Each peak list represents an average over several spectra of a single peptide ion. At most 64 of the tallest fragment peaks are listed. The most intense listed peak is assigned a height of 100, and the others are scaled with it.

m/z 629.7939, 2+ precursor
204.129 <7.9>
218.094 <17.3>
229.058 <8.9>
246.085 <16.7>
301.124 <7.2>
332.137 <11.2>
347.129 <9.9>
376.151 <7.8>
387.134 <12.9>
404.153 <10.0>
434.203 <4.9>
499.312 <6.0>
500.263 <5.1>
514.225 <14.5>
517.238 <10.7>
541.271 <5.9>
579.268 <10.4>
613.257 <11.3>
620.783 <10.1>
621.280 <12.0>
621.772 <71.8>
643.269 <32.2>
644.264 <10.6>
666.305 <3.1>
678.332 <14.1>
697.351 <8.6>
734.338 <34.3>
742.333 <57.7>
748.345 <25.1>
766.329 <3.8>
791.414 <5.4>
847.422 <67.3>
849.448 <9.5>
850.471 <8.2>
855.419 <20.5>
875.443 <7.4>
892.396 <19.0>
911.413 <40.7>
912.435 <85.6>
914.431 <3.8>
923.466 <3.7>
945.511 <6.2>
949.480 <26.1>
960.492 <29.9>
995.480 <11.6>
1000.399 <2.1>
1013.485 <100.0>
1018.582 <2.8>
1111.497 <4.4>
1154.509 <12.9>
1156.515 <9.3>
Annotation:
  204.129 y2
  514.225 y4
  643.269 y5
  742.333 y6
  855.419 y7
  912.435 y8
  1013.485 y9
  246.085 b2
  347.129 b3
  404.153 b4
  517.238 b5
  892.396 b8
  579.268 y5-64
  678.332 y6-64
  791.414 y7-64
  949.480 y9-64
  995.480 y9-18
  229.058 b2-17
  387.134 b4-17
  218.094 a2
  620.783 parent-18^2
  621.280 parent-17^2
  376.151 VEM[+15.9949] internal
  644.264 y5+i
Match: NMTGLVEM[+15.9949]YGK 99%
Formula: C53H87N13O18S2 | Theoretical neutral mass: 1257.5733 Da | Intensity explained: 57% | Bond coverage: 8 of 10 | Stretches of unproven order: N1-M2, G10-K11

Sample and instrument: Species: Zea mays. The experiment used CID for fragmentation.